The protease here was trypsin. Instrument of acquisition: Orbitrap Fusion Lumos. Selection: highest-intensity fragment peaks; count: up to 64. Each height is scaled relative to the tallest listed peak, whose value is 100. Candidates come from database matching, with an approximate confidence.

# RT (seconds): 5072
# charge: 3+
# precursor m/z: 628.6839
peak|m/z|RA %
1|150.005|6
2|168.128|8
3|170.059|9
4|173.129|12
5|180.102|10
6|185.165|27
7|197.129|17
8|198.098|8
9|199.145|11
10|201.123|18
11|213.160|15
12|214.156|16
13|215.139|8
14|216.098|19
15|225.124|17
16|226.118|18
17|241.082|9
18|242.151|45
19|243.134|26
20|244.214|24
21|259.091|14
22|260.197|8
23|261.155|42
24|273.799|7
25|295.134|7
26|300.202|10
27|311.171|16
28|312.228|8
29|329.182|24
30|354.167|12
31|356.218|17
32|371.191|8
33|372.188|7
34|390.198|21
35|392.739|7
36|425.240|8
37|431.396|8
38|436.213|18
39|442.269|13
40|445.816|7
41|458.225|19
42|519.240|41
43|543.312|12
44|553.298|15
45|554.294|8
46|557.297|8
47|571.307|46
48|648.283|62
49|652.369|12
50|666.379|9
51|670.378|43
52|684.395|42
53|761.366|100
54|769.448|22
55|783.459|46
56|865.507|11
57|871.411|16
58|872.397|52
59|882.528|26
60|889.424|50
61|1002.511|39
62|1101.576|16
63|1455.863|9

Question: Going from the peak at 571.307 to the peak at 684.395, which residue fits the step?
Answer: The residue mass of leucine or isoleucine (L/I) is 113.084, which matches the gap of 113.088.

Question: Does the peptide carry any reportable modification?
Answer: Negative.

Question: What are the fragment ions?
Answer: {"173.129": "a2", "185.165": "internal IV-CO", "199.145": "internal VV", "201.123": "b2", "213.160": "internal IV", "214.156": "internal QL-CO", "215.139": "internal LE-CO", "216.098": "internal SQ", "225.124": "internal LE-H2O", "241.082": "internal EE-H2O", "242.151": "internal QL", "243.134": "internal LE", "259.091": "internal EE", "261.155": "y2", "311.171": "b3-H2O", "312.228": "internal IVV", "329.182": "b3", "356.218": "internal LEI", "371.191": "internal QLE", "372.188": "y3-H2O", "390.198": "y3", "425.240": "b4-NH3", "436.213": "y7-H2O^2", "442.269": "b4", "458.225": "internal SQLE", "519.240": "y4", "543.312": "a5", "553.298": "b5-H2O", "571.307": "b5", "648.283": "y5", "666.379": "b6-H2O", "684.395": "b6", "761.366": "y6", "783.459": "b7", "865.507": "b8-NH3", "871.411": "y7-H2O", "872.397": "y7-NH3", "882.528": "b8", "889.424": "y7", "1002.511": "y8", "1101.576": "y9"}

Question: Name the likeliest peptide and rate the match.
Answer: ISQLEIVVIQLEEENK - 99%

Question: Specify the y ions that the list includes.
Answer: y2, y3, y4, y5, y6, y7, y8 and y9.

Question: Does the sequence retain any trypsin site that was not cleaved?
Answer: There are none.

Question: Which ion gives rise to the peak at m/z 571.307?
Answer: Peak m/z 571.307 -> b5: the first 5 residues (ISQLE), charge 1+.